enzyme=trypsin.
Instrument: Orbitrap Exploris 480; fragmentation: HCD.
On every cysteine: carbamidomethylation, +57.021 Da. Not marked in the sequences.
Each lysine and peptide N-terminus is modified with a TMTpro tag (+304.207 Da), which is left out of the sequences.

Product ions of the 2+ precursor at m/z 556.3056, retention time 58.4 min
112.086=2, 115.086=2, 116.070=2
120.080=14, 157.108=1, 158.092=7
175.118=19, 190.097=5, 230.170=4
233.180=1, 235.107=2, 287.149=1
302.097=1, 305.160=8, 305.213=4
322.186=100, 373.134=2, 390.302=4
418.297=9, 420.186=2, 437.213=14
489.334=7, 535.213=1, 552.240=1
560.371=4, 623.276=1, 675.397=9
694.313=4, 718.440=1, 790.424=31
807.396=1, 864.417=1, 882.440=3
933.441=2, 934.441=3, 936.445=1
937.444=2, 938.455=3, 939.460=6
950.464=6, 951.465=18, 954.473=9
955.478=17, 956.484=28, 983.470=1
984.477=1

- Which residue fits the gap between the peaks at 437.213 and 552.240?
  The gap equals 115.027 and corresponds to aspartate (D), which has a residue mass of 115.027.

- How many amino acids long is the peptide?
  Number of residues: 7.

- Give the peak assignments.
  175.118 -> y(1), 322.186 -> y(2), 437.213 -> y(3), 552.240 -> y(4), 623.276 -> y(5), 694.313 -> y(6), 418.297 -> b(1), 489.334 -> b(2), 560.371 -> b(3), 675.397 -> b(4), 790.424 -> b(5), 157.108 -> y(1)-H2O, 158.092 -> y(1)-NH3, 305.160 -> y(2)-NH3, 420.186 -> y(3)-NH3, 535.213 -> y(4)-NH3, 390.302 -> a(1), 302.097 -> int(ADD), 373.134 -> int(AADD), 112.086 -> imm. R-NH3, 120.080 -> imm. F, 305.213 -> intact tag

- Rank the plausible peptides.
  {"LAADDFR": "very high, 99%"}

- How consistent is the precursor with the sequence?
  The mass error is -2.5 ppm, as the calculated m/z is 556.3070.

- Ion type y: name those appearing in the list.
  y1, y2, y3, y4, y5 and y6.

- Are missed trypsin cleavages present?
  Missed sites: 0.